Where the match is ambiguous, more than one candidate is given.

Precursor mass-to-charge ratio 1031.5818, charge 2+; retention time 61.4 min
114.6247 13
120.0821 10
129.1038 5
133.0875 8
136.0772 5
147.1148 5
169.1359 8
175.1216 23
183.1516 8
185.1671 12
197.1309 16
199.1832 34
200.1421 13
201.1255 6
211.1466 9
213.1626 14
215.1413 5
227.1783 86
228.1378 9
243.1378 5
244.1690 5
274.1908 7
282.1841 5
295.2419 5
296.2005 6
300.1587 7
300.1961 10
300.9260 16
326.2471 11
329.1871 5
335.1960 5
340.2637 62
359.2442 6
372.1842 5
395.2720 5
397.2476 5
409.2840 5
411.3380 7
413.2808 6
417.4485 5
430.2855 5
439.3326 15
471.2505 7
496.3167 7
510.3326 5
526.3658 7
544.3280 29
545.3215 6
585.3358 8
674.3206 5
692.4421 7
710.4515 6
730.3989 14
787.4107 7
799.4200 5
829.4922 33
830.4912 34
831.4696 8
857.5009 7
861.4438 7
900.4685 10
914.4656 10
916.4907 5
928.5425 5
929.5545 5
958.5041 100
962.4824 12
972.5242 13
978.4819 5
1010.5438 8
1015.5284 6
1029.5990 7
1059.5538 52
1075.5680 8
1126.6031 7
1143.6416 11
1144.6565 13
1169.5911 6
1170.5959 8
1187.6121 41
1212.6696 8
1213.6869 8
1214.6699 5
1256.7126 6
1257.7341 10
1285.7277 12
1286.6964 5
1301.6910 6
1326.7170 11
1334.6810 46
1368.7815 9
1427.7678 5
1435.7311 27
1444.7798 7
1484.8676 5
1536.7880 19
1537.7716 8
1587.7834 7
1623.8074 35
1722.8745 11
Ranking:
1) IIIVSTTFQTPMWGNVVR (very likely)
Elemental formula: C95H152N24O25S
Share of listed intensity explained: 54%
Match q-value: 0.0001
Measured neutral mass: 2061.149 Da
Order not fixed by the main ion series: M12-W13, G14-V16
Explained peaks: imm(F) = 120.0821 | y1 = 175.1216 | int. IV-CO = 185.1671 | a2 = 199.1832 | int. IV = 213.1626 | b2 = 227.1783 | y2 = 274.1908 | int. IVS-H2O = 282.1841 | int. IVS = 300.1961 | int. IIV = 326.2471 | b3 = 340.2637 | a4 = 411.3380 | int. IIVS = 413.2808 | b4 = 439.3326 | b5 = 526.3658 | y5 = 544.3280 | b7-H2O = 710.4515 | y7 = 861.4438 | y8 = 958.5041 | y9 = 1059.5538 | y10-H2O = 1169.5911 | y10-NH3 = 1170.5959 | y10 = 1187.6121 | y11 = 1334.6810 | y12 = 1435.7311 | y13 = 1536.7880 | y14 = 1623.8074 | y15 = 1722.8745

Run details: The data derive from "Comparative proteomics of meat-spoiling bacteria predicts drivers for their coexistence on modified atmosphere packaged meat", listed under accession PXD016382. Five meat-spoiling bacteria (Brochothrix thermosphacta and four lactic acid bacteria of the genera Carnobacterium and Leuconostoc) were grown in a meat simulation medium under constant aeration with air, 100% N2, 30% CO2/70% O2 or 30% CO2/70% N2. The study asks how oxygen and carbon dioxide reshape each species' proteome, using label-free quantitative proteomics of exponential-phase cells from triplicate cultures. The sample: material: bacterial cells; medium: meat simulation medium; time: exponential growth phase. The digestion used trypsin. The peptide ions were fragmented by HCD; the mass spectrometer was Q Exactive HF-X.